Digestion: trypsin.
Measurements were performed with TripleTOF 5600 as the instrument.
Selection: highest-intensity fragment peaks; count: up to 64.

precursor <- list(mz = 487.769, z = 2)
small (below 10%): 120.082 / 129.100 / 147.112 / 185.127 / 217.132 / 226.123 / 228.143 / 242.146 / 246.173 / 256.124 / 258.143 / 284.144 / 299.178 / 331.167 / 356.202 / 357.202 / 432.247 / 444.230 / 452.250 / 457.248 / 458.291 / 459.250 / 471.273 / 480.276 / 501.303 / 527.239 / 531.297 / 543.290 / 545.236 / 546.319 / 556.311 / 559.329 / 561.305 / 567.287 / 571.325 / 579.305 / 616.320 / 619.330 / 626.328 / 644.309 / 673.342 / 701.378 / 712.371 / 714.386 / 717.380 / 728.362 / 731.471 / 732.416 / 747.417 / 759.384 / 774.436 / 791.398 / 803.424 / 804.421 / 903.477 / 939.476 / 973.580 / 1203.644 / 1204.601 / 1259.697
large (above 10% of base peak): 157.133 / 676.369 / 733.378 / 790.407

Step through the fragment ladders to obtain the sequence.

The precursor sits at m/z 487.769 with charge 2+, so the neutral mass is 973.523 Da.

Here is the y series, read from the C-terminus and starting from water plus a proton (19.018):
y1 147.112: +128.094 = K
y ion 432.247: +285.135 = tentatively E + R, or V + W, order unknown
y ion 579.305: +147.058 = F
y ion 676.369: +97.064 = P
y ion 733.378: +57.009 = G
y ion 790.407: +57.029 = G
y ion 903.477: +113.070 = L/I
Remainder from the last y ion to MH+: 71.05 = A

Take a proton (1.007) as the start and read the b series from the N-terminus:
b2 185.127: +184.120 = tentatively A + L/I, order unknown
b3 242.146: +57.019 = G
b ion 543.290: +301.144 = an unassigned stretch

What the steps support is ALGGPF<285.135>K; they leave the rest open. Each L may be isoleucine.

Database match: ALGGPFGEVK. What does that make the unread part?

285.135 Da is GEV, whose residues add up to 285.132.
Total: 973.523 Da calculated, 973.523 Da from the precursor.

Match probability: 99%
Peak assignments:
* 120.082 = Imm-F
* 129.100 = y1-H2O
* 147.112 = y1
* 157.133 = a2
* 185.127 = b2
* 242.146 = b3
* 432.247 = y4
* 452.250 = y9++
* 543.290 = b6
* 561.305 = y5-H2O
* 579.305 = y5
* 676.369 = y6
* 733.378 = y7
* 790.407 = y8
* 903.477 = y9